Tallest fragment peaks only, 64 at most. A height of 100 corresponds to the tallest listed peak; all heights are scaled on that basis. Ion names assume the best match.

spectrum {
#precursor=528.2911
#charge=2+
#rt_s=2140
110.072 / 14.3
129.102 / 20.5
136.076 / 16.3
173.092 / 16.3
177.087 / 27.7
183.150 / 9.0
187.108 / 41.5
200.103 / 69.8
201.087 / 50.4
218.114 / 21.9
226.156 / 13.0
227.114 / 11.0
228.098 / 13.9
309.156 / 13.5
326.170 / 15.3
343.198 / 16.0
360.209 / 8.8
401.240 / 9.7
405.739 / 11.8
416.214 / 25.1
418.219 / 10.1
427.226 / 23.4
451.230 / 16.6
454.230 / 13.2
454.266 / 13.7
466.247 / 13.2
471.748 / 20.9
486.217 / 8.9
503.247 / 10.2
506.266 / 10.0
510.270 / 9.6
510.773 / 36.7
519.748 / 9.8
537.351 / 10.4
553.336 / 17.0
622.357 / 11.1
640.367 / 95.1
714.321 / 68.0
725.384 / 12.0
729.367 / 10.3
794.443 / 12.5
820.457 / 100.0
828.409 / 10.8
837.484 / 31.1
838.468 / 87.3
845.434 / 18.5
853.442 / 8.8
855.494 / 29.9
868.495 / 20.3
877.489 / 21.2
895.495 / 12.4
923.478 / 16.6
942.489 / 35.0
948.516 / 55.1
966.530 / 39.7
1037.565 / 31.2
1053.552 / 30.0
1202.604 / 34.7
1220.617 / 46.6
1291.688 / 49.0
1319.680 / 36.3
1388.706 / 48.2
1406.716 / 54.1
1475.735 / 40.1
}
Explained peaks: y(2) +QA at 218.114 | y(4) +PT at 416.214 | y(5) +S at 503.247 | y(8) +KDV at 845.434 | y(9) +P at 942.489 | y(9)++ at 471.748 | b(4) at 454.266 | b(5) +V at 553.336 | b(6) +S at 640.367 | b(8) +PT at 838.468 | b(9) +Q at 966.530 | y(2)-H2O at 200.103 | y(2)-NH3 at 201.087 | y(5)-NH3 at 486.217 | y(8)-NH3 at 828.409 | b(6)-H2O at 622.357 | b(7)-H2O++ at 360.209 | b(8)-H2O at 820.457 | b(9)-H2O at 948.516 | a(2) at 183.150 | internal-KDV at 343.198
Likeliest peptide: LPKDVSPTQA
How sure: confident
Modifications: none; Mass error: +1.7 ppm; Explained intensity: 42%; Backbone bonds with an ion: 7 of 9; Protein: Conserved oligomeric Golgi complex subunit 1 (COG1, Q8WTW3); Measured neutral mass: 1054.568 Da

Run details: In terms of species, the sample is from Homo sapiens. Sample details: material: primary tumor tissue (large intestine); clinical group: mucinous adenocarcinoma; extract: HLA class I peptides (W6/32 immunoprecipitation). Peptides analyzed as is, no protease digest. The peptides were measured on Orbitrap Ascend.